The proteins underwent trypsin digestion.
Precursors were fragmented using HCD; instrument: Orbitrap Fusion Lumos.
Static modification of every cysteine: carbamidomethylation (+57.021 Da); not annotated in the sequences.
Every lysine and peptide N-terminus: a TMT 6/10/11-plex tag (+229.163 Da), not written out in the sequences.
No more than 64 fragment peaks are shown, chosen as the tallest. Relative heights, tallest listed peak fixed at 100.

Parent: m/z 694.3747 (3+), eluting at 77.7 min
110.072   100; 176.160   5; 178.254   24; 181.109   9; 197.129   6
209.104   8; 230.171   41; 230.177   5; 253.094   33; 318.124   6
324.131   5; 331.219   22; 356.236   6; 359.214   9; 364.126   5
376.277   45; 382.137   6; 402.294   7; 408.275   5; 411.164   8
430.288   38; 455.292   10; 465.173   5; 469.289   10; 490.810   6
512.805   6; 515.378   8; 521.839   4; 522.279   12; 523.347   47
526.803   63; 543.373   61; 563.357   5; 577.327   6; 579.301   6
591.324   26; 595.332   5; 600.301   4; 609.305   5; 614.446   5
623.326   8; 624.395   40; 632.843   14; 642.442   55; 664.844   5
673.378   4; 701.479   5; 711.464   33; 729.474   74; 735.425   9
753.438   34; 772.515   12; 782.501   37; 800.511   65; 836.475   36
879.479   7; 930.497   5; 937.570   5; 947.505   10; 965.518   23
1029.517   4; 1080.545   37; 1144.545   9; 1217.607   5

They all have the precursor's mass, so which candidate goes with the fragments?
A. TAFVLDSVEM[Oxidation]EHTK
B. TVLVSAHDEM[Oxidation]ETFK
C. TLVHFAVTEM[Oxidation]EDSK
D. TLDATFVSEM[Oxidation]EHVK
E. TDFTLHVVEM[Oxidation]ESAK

Answer: B
The b and y ions that match come to 2 for A, 17 for B, 3 for C, 2 for D and 2 for E.

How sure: 0.99
Peak identities: immonium H at 110.07 | int. AH-CO at 181.11 | int. AH at 209.10 | cleaved tag at 230.17 | int. HD at 253.09 | int. AHD at 324.13 | b1+ at 331.22 | int. HDE-H2O at 364.13 | y1+ at 376.28 | int. HDE at 382.14 | a2+ at 402.29 | int. SAHD at 411.16 | b2+ at 430.29 | b7++ at 469.29 | a3+ at 515.38 | y2+ at 523.35 | b8++ at 526.80 | b3+ at 543.37 | b9++ at 591.32 | a4+ at 614.45 | y3+ at 624.40 | b4+ at 642.44 | b10++ at 664.84 | a5+ at 701.48 | b5-H2O+ at 711.46 | b5+ at 729.47 | y4-H2O+ at 735.43 | y4+ at 753.44 | a6+ at 772.52 | b6-H2O+ at 782.50 | b6+ at 800.51 | y5-CH4SO+ at 836.48 | b7+ at 937.57 | y6-CH4SO+ at 965.52 | y6+ at 1029.52 | y7-CH4SO+ at 1080.55 | y7+ at 1144.55 | y8-CH4SO+ at 1217.61